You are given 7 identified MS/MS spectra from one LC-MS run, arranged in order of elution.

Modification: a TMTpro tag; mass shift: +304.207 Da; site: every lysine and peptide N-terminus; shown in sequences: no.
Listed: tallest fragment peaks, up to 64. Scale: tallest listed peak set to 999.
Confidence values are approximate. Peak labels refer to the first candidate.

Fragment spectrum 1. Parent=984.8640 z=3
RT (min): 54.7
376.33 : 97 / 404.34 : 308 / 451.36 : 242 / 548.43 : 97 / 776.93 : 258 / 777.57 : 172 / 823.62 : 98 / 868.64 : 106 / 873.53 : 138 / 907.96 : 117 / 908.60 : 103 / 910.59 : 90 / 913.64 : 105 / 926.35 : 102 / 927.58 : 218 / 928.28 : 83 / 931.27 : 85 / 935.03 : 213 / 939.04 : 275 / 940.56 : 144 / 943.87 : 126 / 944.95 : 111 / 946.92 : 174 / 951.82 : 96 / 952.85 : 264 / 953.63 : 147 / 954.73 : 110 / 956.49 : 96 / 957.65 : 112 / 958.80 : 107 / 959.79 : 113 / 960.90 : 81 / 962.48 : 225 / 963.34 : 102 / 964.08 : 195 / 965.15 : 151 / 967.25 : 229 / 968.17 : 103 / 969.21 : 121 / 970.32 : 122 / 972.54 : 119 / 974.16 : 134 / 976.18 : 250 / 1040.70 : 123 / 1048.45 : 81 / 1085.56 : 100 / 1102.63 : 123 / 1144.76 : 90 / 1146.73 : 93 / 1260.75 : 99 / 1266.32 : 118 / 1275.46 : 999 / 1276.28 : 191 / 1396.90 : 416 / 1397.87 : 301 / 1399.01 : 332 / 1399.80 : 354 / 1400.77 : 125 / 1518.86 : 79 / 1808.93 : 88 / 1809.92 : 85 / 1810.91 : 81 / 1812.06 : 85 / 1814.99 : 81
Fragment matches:
451.36	y1 +K
823.62	y5
1396.90	y10
776.93	y11++ +R
1040.70	y16++
1275.46	y20++
404.34	b1 +V
873.53	b5
1085.56	b7 +DP
957.65	b14++
1144.76	b18++
974.16	y15-H2O++
1266.32	y20-H2O++
376.33	a1
1397.87	y10 13C
Proposed sequence: VPNEEDPSLDRPFISEGTTLK
Confidence in the match: 0.99

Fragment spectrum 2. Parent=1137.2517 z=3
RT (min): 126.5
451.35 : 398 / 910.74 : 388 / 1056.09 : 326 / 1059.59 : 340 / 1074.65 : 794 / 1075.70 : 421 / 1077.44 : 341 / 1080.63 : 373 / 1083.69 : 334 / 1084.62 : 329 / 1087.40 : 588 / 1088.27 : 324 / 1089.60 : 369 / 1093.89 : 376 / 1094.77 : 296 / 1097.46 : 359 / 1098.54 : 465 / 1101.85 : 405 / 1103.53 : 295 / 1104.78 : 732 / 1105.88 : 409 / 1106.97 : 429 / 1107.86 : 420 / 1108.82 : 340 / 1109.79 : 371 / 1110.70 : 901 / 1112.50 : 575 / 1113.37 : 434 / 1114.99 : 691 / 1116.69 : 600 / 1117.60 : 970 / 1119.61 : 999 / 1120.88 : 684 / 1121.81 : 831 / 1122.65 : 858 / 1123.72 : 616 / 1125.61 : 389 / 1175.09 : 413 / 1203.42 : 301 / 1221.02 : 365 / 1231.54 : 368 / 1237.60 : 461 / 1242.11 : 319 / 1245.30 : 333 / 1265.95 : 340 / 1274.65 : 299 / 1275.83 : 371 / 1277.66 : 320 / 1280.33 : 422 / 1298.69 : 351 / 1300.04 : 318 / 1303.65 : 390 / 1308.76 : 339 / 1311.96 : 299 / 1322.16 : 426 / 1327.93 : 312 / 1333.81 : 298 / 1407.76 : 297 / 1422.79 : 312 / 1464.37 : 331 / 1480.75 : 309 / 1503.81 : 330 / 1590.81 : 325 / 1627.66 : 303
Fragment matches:
1122.65	y10
1237.60	y11 +D
1407.76	y13 +GL
910.74	y17++
1274.65	y24++
1074.65	b7
1503.81	b11
1590.81	b12 +S
1087.40	b18++
1333.81	y12-NH3
1103.53	a8 or y20-NH3++
1075.70	b7 13C
1123.72	y10 13C
Proposed sequence: EEEAVLVGGEWSPSLDGLDPQADPQVLVR
Confidence in the match: 0.90

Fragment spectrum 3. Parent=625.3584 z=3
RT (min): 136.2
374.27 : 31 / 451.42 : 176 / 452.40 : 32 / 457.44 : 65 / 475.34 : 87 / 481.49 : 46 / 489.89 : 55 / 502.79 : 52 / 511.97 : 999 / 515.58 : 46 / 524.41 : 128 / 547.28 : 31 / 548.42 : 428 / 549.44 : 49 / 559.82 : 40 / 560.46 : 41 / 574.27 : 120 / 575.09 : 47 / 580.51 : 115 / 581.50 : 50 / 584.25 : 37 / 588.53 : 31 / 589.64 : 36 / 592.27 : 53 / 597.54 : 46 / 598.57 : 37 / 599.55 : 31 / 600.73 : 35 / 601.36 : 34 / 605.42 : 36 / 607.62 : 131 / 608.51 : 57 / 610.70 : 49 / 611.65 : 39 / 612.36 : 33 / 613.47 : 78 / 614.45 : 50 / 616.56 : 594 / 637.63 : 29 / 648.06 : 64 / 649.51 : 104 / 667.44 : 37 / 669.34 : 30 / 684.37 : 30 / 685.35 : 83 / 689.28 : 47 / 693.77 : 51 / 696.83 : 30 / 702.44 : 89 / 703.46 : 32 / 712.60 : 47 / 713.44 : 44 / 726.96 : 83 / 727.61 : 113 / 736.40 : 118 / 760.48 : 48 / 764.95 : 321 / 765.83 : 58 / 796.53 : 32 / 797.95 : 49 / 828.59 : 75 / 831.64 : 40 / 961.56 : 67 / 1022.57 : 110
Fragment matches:
451.42	y1 +K
580.51	y2 +E
727.61	y3 +F
961.56	b6
574.27	b7++ +W
581.50	y2 13C
Proposed sequence: FLDPAIWFEK
Confidence in the match: 0.85
Also possible: something else 0.15

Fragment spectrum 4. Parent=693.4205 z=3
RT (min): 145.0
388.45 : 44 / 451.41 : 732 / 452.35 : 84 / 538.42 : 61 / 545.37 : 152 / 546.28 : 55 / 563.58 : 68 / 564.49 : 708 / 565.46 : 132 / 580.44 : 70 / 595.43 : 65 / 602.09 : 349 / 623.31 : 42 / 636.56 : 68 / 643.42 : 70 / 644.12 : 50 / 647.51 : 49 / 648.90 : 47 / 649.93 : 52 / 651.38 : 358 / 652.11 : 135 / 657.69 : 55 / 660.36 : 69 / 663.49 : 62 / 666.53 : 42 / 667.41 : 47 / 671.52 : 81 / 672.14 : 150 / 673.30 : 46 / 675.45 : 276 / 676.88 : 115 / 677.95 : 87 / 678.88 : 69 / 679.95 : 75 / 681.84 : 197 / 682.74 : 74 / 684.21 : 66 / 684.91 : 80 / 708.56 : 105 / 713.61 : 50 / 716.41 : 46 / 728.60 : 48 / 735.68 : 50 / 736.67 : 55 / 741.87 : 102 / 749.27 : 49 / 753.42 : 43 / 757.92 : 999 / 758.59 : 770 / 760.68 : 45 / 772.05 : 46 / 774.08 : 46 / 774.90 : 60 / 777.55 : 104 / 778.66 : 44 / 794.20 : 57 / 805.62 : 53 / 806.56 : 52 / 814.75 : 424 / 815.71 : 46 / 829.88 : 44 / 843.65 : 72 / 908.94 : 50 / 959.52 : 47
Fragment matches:
451.41	y1 +K
564.49	y2 +L
663.49	y3 +V
777.55	y4 +N
545.37	b6++
602.09	b7++ +L
651.38	b8++ +V
708.56	b9++ +N
757.92	b10++ +V
814.75	b11++ +L
672.14	y9-H2O++
452.35	y1 13C
565.46	y2 13C
778.66	y4 13C
Proposed sequence: NLWELELVNVLK
Confidence in the match: 0.90

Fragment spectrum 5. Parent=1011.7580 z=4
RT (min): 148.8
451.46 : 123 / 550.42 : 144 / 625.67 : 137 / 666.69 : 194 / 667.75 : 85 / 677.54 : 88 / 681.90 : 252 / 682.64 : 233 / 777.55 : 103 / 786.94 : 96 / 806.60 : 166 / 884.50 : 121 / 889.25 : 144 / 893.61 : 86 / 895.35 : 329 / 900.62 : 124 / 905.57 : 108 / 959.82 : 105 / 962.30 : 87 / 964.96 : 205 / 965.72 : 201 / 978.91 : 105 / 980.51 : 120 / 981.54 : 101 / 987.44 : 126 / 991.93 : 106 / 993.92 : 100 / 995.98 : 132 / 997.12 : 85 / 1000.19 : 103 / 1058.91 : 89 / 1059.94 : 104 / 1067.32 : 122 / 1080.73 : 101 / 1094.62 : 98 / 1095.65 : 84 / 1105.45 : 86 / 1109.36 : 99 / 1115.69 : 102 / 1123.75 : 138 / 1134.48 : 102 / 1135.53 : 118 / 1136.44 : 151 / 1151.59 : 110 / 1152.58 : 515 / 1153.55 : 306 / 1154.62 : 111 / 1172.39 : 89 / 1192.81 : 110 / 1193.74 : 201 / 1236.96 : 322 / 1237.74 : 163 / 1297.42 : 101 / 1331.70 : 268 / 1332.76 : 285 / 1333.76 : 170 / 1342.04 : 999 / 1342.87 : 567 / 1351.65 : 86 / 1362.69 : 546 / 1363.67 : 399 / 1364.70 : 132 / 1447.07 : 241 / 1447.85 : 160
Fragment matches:
550.42	y4
777.55	y6 +NL
905.57	y7 +Q
1105.45	y9 +SL
1331.70	y11 +PE
1236.96	y22++
1342.04	y24++ +PL
1447.07	y26++ +PL
677.54	b3 +QML
806.60	b4 +E
893.61	b5 +S
980.51	b6 +S
1152.58	b8 +GD
1362.69	b10 +PL
1123.75	b18++
1172.39	b19++ +P
1135.53	b8-NH3 or y20++
1153.55	b8 13C
1363.67	b10 13C
Proposed sequence: QMLESSGDPLPLSDQDVEPVLSAPESLQNLFNNR
Confidence in the match: 0.90

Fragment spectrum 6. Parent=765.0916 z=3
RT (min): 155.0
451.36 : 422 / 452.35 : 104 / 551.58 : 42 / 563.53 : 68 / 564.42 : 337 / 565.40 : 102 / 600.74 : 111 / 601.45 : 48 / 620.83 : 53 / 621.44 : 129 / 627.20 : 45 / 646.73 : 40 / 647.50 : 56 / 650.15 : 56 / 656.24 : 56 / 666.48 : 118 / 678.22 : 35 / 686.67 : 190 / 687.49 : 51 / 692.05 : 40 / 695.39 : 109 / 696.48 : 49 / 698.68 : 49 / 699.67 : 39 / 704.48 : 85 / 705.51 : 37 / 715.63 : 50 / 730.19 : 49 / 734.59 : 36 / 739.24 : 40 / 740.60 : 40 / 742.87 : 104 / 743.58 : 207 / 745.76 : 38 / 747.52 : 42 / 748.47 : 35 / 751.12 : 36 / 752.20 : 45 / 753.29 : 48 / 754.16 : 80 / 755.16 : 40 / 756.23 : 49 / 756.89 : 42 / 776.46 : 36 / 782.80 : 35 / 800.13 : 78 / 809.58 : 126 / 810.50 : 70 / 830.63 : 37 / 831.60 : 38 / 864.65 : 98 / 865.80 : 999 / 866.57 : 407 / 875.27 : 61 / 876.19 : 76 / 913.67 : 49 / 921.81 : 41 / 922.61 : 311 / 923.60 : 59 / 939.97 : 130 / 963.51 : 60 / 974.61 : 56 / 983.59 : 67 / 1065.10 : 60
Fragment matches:
451.36	y1 +K
564.42	y2 +L
695.39	y3 +M
809.58	y4 +N
922.61	y5 +I
666.48	b3 +VFD
864.65	b5 +VV
686.67	b9++
742.87	b10++ +I
865.80	b12++ +NM
747.52	b4-H2O
452.35	y1 13C
565.40	y2 13C
696.48	y3 13C
810.50	y4 13C
923.60	y5 13C
Proposed sequence: VFDVVNFDMINMLK
Confidence in the match: 0.99

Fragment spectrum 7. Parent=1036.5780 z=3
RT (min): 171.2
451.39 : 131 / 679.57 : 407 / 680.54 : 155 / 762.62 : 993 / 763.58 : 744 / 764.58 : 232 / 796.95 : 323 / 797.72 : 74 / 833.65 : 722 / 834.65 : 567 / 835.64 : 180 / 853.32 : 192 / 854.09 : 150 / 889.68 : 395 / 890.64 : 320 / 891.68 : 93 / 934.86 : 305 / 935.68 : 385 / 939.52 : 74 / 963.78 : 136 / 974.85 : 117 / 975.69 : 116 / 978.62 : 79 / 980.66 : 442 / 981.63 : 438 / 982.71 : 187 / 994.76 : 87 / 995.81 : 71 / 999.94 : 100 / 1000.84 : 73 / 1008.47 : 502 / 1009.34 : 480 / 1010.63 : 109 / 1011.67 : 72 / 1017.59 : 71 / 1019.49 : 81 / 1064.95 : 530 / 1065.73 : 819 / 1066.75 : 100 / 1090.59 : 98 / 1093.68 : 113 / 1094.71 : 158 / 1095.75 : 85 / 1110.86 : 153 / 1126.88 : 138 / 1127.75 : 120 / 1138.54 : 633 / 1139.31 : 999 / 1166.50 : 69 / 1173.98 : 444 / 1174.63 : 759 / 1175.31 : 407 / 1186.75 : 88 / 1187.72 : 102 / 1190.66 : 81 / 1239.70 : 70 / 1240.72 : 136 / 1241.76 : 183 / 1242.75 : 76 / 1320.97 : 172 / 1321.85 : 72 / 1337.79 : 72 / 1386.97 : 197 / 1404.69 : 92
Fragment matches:
451.39	y3 +IYR
762.62	y6 +PTL
833.65	y7 +A
980.66	y8 +F
1093.68	y9 +L
1240.72	y10 +F
679.57	b4
889.68	b6 +PI
1186.75	b9 +PTV
853.32	b13++
934.86	b14++ +Y
1008.47	b15++ +F
1064.95	b16++ +L
1138.54	b17++ +F
1173.98	b18++ +A
1386.97	y11-NH3
680.54	b4 13C
Proposed sequence: SSTVPIPTVNQYLYFLFAPTLIYR
Confidence in the match: 0.90

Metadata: The biological material was derived from Homo sapiens. Experimental condition: strain: HEK293T; material: cultured cells; extract: AHA-labelled newly synthesized proteins, streptavidin enrichment. Proteins were digested with trypsin. Fragmentation by CID; spectra measured on Orbitrap Fusion Lumos. Expect fragment mass errors of up to 0.5 m/z.